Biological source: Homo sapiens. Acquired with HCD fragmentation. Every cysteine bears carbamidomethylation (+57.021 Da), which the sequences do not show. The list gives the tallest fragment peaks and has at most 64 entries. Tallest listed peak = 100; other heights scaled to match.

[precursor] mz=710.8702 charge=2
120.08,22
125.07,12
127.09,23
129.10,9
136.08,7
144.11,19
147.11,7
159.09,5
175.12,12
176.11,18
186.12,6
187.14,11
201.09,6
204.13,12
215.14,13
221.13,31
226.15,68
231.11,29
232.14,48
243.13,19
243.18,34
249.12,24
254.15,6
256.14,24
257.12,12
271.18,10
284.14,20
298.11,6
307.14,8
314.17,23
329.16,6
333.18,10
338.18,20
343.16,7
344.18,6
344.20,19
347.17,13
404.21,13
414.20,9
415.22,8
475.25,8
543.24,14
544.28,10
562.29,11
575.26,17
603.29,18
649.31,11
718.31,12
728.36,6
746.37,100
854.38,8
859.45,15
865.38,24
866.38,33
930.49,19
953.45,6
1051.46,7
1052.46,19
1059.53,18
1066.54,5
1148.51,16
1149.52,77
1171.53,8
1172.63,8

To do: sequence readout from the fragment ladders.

For the precursor at m/z 710.8702 in charge state 2+, the neutral mass is 1419.726 Da.

In the y series, reading runs from the C-terminus and begins at water plus a proton (19.018):
y1 147.11: +128.09 = K
y2 204.13: +57.02 = G
y3 333.18: +129.05 = E
y4 404.21: +71.03 = A
y5 475.25: +71.04 = A
y7 649.31: +174.06 = a gap consistent with S + S
y8 746.37: +97.06 = P
y10 930.49: +184.12 = tentatively A + L/I, order unknown
y11 1059.53: +129.04 = E
Between the last y ion and the whole peptide (MH+): 361.20 = a stretch of undetermined residues

Reading from the N-terminal end, the b series starts at a proton (1.007):
b2 249.12: +248.11 = tentatively F + T, order unknown
b(n) 562.29: +313.17 = a stretch of undetermined residues
b(n) 859.45: +297.16 = a stretch of undetermined residues

b 249.12 plus y 1059.53 differs from the neutral mass plus two protons by 113.09 = L/I
b 562.29 plus y 930.49 differs from the neutral mass plus two protons by 71.04 = A
b 562.29 plus y 746.37 differs from the neutral mass plus two protons by 113.08 = L/I
b 859.45 plus y 649.31 differs from the neutral mass plus two protons by 87.02 = S
b 859.45 plus y 475.25 differs from the neutral mass plus two protons by 87.04 = S

The steps fix {248.11}LEALPSSAAEGK, where a mass stands for residues that they leave open. L = Leu or Ile.

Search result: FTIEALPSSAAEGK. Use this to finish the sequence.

- FT: calculated 248.116, observed 248.11
Its calculated mass is 1419.725 Da, and the precursor gives 1419.726.

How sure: 0.99
Annotated peaks: imm(F) (120.08); y1-H2O (129.10); y1 (147.11); y2-H2O (186.12); y2 (204.13); a2 (221.13); b2-H2O (231.11); b2 (249.12); int(IEA) (314.17); y3 (333.18); int(PSSA) (343.16); int(TIE) (344.18); b3-H2O (344.20); y4 (404.21); int(PSSAA) (414.20); int(TIEA) (415.22); y5 (475.25); int(PSSAAE) (543.24); b5-H2O (544.28); b5 (562.29); y7 (649.31); y8-H2O (728.36); y8 (746.37); b8 (859.45); y10 (930.49); y11 (1059.53)